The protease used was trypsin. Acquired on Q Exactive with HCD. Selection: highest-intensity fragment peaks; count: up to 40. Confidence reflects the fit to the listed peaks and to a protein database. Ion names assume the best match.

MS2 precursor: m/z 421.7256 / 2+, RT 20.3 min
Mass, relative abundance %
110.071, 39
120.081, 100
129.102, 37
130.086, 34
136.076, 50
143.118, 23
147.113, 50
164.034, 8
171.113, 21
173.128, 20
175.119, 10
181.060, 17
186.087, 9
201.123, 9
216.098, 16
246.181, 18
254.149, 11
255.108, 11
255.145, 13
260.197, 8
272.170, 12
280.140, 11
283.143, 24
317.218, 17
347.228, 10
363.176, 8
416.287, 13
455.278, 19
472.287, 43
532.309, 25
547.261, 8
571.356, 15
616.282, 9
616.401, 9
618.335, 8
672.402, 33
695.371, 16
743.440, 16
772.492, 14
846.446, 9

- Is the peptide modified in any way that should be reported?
  No modification to report.

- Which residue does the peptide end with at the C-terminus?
  K = lysine.

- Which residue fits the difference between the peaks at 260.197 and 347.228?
  Spacing 87.031 -> serine (S), residue mass 87.032.

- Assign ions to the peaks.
  147.113 y1, 260.197 y2, 347.228 y3, 532.309 y5, 695.371 y6, 129.102 y1-H2O, 130.086 y1-NH3, 201.123 y4-NH3²⁺, 283.143 a2, 120.081 imm(F), 136.076 imm(Y)

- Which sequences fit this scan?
  FYNASLK - 0.99

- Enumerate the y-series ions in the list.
  y1, y2, y3, y5 and y6.

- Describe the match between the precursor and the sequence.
  Theoretical m/z = 421.7240, thus error = +3.8 ppm.

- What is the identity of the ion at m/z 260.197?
  Assignment for m/z 260.197: y2, i.e. the last 2 residues (LK), charge 1+.